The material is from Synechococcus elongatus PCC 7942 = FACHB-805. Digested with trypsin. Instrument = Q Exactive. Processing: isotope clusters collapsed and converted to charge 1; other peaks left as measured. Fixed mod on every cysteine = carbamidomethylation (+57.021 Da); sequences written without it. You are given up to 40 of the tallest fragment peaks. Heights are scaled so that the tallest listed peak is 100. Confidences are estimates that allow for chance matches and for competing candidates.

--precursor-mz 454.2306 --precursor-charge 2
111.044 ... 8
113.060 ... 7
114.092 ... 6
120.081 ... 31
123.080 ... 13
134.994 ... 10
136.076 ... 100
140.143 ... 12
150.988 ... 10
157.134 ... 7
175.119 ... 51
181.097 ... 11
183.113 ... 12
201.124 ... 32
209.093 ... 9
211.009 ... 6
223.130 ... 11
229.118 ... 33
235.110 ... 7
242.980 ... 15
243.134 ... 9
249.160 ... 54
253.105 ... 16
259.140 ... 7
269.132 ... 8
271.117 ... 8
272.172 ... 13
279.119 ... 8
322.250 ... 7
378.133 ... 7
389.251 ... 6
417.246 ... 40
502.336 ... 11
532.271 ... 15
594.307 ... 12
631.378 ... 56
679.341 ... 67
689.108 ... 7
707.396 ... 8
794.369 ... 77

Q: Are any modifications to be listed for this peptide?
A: No, none to report.

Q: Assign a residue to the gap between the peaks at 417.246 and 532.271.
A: Delta = 115.025; match: aspartate (D) (residue mass 115.027).

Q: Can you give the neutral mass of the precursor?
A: Subtract 1.00728 from the m/z and multiply the result by 2: 906.447 Da.

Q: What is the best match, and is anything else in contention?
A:
1) IDFDLER (confidence 99%)

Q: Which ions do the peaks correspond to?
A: imm F (120.081), y1+ (175.119), a2+ (201.124), b2+ (229.118), int LE (243.134), int DFD (378.133), y3+ (417.246), y4+ (532.271), y5+ (679.341), y6+ (794.369)